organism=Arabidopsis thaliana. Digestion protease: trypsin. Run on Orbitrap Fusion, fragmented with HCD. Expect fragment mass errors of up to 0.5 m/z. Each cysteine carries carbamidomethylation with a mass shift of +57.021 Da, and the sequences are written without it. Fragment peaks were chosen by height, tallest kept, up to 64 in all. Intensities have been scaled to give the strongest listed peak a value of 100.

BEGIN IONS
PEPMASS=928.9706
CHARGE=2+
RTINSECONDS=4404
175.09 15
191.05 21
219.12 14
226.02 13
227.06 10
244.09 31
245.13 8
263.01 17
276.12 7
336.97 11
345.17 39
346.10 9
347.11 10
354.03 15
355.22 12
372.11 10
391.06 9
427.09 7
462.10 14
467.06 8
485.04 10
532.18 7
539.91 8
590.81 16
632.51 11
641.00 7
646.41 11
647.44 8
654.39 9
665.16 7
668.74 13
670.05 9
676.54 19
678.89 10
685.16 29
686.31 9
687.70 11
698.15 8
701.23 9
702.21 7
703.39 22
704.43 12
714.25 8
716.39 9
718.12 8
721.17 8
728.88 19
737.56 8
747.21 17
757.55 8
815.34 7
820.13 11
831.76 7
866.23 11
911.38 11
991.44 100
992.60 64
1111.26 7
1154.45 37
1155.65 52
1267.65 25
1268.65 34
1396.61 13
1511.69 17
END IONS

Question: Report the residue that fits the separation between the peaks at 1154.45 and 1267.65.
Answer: Observed difference: 113.20. Matching residue: leucine or isoleucine (L/I). Residue mass: 113.08.

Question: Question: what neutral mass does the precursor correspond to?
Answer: Neutral mass = 2 × (m/z − 1.00728) = 1855.927 Da.

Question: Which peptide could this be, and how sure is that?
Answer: AFQDKLYPFTWDAVR - almost certain

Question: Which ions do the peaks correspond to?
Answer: 175.09 is y1; 191.05 is a2; 219.12 is b2; 345.17 is y3; 347.11 is b3; 462.10 is b4; 646.41 is y5; 685.16 is b6-H2O; 703.39 is b6; 704.43 is b6+i; 747.21 is y6; 820.13 is y13(2+); 866.23 is b7; 991.44 is y8; 992.60 is y8+i; 1154.45 is y9; 1267.65 is y10